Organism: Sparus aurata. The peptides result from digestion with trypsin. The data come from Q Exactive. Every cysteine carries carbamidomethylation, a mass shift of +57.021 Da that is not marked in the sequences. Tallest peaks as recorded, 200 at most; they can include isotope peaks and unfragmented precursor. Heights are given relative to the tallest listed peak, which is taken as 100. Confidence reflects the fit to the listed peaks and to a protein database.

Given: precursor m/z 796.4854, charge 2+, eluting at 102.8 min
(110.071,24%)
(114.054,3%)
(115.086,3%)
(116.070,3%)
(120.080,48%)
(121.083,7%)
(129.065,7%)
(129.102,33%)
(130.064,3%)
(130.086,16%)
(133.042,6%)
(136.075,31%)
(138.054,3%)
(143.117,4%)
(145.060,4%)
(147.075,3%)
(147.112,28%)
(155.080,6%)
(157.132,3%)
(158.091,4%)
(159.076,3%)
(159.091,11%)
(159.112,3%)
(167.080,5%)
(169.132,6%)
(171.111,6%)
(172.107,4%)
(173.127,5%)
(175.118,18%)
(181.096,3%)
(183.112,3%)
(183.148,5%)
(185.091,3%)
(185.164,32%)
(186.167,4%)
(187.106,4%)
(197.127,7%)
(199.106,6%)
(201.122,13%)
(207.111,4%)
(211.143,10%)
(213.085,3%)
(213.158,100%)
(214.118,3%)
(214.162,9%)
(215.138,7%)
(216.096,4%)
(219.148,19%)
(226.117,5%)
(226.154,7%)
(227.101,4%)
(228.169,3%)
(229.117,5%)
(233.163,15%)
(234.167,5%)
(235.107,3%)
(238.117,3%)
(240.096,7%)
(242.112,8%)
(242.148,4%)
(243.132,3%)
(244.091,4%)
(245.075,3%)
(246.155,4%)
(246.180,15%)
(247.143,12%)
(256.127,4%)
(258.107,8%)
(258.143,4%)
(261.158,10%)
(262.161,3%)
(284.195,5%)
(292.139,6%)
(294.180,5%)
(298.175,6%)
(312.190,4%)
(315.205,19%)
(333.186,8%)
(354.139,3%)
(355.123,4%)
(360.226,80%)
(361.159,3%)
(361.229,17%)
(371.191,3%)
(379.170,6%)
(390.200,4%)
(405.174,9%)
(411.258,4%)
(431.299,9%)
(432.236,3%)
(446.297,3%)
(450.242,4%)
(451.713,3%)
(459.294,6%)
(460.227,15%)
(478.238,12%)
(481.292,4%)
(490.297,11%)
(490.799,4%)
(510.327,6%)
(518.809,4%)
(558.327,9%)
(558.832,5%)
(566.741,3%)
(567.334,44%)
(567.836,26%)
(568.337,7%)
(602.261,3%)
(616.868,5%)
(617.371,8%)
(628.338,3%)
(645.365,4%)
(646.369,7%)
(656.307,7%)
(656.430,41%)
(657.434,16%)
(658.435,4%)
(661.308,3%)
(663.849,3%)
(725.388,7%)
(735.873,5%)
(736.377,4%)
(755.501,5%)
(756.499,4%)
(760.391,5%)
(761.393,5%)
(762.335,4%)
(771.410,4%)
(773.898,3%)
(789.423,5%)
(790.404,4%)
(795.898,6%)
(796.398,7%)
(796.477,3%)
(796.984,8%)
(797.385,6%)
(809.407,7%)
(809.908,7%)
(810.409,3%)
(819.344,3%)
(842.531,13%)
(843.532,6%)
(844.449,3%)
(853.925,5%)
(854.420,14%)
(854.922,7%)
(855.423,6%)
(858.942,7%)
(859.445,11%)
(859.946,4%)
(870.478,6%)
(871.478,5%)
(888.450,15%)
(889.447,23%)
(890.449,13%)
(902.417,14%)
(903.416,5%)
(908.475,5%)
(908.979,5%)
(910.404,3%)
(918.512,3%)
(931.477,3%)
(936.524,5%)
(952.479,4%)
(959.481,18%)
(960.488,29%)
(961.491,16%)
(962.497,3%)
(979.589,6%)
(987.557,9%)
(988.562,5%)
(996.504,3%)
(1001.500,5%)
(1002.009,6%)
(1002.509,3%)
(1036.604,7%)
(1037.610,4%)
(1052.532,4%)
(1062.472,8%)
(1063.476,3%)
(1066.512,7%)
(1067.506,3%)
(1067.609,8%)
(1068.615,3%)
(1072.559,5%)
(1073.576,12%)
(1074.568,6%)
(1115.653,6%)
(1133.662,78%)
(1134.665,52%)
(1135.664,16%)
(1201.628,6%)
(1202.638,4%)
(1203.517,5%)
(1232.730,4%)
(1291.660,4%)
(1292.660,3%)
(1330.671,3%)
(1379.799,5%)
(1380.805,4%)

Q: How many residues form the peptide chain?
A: Peptide length = 15 residues.

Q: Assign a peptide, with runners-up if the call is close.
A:
1. IVFVPGHSVPLTVVK - high

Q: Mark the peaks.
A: 110.071 -> H immonium, 120.080 -> F immonium, 121.083 -> F immonium 13C, 129.102 -> y1-H2O, 130.086 -> y1-NH3, 147.112 -> y1, 155.080 -> int PG, 159.112 -> int SV-CO, 169.132 -> int VP-CO, 173.127 -> int TV-CO, 183.112 -> int TV-H2O, 183.148 -> int PL-CO, 185.164 -> a2, 186.167 -> a2 13C, 187.106 -> int SV, 197.127 -> int VP, 201.122 -> int TV, 211.143 -> int PL, 213.158 -> b2, 214.162 -> b2 13C, 215.138 -> int LT, 219.148 -> int VF-CO, 228.169 -> y2-H2O, 246.180 -> y2, 247.143 -> int VF, 292.139 -> int PGH, 294.180 -> int PLT-H2O, 312.190 -> int PLT, 360.226 -> b3, 361.229 -> b3 13C, 379.170 -> int PGHS, 411.258 -> int VPLT, 431.299 -> a4, 446.297 -> y4, 459.294 -> b4, 478.238 -> int PGHSV, 481.292 -> y9-H2O++, 490.297 -> y9++, 490.799 -> y9++ 13C, 510.327 -> int PLTVV, 518.809 -> y10++, 558.327 -> y11-H2O++, 558.832 -> y11-H2O++ 13C, 567.334 -> y11++, 567.836 -> y11++ 13C, 568.337 -> y11++ 13C2, 616.868 -> y12++, 656.430 -> y6, 657.434 -> y6 13C, 658.435 -> y6 13C2, 755.501 -> y7, 756.499 -> y7 13C, 796.477 -> parent++, 842.531 -> y8, 843.532 -> y8 13C, 918.512 -> b9-H2O, 936.524 -> b9, 979.589 -> y9, 1036.604 -> y10, 1037.610 -> y10 13C, 1115.653 -> y11-H2O, 1133.662 -> y11, 1134.665 -> y11 13C, 1135.664 -> y11 13C2, 1232.730 -> y12, 1379.799 -> y13, 1380.805 -> y13 13C
Probable second peptide in the scan: LFEQLAGADQAISAR (2+, m/z 795.42): 175.118 -> y1, 246.155 -> y2, 261.158 -> b2, 333.186 -> y3, 390.200 -> b3, 645.365 -> y6, 760.391 -> y7, 888.450 -> y9, 959.481 -> y10